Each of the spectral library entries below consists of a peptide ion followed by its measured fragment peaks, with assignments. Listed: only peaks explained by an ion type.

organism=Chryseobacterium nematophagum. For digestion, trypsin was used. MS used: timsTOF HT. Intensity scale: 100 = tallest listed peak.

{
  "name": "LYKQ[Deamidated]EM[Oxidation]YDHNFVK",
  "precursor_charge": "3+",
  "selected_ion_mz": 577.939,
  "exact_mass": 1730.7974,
  "Mz": [314.1711, 507.2888, 535.2369, 571.9298, 644.3513, 696.3332, 728.3338, 743.8186, 793.3605, 1005.4742, 1309.5339, 1327.5658, 1618.7119],
  "height": [19, 26, 13, 20, 19, 32, 55, 20, 45, 14, 47, 58, 100],
  "label": ["y5-17(2+)", "y4", "y8(2+)", "p-18(3+)", "y5", "y11-64(2+)", "y11(2+)", "b11(2+)", "b12(2+)", "y8-64", "y10-18", "y10", "y12"]
}
Est. probability: 95%

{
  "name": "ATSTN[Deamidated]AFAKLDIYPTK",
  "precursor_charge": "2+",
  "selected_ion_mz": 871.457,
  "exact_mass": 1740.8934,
  "Mz": [345.2131, 508.2766, 621.3619, 633.8521, 691.3760, 736.3844, 849.4722, 1048.6061, 1121.5436, 1195.6711, 1196.6708, 1266.7029, 1381.7362, 1397.6902, 1482.7885, 1569.8171, 1741.9050],
  "height": [4, 3, 2, 2, 3, 1, 3, 2, 1, 2, 2, 3, 1, 3, 3, 6, 100],
  "label": ["y3", "y4", "y5", "y11(2+)", "y12(2+)", "y6", "y7", "y9", "b11", "y10", "y10 13C", "y11", "y12", "b13", "y13", "y14", "p"]
}
Est. probability: 99%

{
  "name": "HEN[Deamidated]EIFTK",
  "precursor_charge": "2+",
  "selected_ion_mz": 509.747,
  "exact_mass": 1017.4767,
  "Mz": [267.1069, 312.6355, 374.1185, 382.1400, 395.2298, 436.6949, 596.2668, 624.2623, 743.3341, 752.3812, 771.3279, 864.4073, 881.4230],
  "height": [8, 10, 27, 13, 10, 15, 17, 100, 23, 32, 87, 14, 31],
  "label": ["b2", "b5(2+)", "int EN[Deamidated]E", "b3", "y3", "b7(2+)", "a5", "b5", "a6", "y6", "b6", "y7-17", "y7"]
}
Est. probability: 95%